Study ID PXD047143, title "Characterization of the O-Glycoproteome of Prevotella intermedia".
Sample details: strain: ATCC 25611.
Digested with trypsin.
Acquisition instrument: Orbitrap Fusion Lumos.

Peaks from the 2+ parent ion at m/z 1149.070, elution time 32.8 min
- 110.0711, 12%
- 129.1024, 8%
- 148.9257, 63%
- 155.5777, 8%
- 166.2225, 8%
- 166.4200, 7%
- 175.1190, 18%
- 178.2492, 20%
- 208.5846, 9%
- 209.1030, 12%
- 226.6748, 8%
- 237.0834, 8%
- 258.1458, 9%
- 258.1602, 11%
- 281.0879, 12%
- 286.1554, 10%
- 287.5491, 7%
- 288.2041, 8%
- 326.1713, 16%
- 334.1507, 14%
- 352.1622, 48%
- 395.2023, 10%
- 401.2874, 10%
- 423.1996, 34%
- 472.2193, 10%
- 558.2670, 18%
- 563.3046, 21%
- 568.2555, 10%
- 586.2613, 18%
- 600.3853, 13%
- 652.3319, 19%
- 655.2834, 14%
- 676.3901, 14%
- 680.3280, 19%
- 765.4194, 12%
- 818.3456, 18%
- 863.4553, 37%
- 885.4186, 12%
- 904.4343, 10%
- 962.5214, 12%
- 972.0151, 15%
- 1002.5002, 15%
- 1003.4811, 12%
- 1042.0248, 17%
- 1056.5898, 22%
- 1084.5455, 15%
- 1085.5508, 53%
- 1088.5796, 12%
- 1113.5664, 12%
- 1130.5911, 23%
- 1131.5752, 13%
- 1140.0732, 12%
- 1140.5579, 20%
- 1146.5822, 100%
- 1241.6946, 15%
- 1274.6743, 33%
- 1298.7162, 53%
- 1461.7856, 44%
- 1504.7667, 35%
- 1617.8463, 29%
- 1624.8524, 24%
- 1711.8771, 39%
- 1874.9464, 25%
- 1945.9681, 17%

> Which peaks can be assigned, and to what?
[(175.12, "y1"), (288.20, "y2"), (401.29, "y3"), (600.39, "y5"), (1056.59, "y9"), (1241.69, "y10"), (1298.72, "y11"), (1461.79, "y12"), (1624.85, "y13"), (1711.88, "y14"), (1874.95, "y15"), (1945.97, "y16"), (1042.02, "y17^2+"), (352.16, "b3"), (423.20, "b4"), (586.26, "b5"), (334.15, "b3-18"), (568.26, "b5-18"), (655.28, "b6-18"), (818.35, "b7-18"), (395.20, "a4"), (558.27, "a5"), (1140.07, "precursor-18^2+"), (1140.56, "precursor-17^2+"), (110.07, "Imm-H")]

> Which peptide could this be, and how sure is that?
VDHAYSYYGK(+57.02)NENVAQLLR
Match probability: 0.90

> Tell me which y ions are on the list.
y1, y2, y3, y5, y9, y10, y11, y12, y13, y14, y15, y16 and y17.

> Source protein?
Peptidase M6 (CUB97_03000, A0A2M8M7Z6), residues 218 to 236; it is shared, with other genes numbering 13.

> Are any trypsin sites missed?
None present.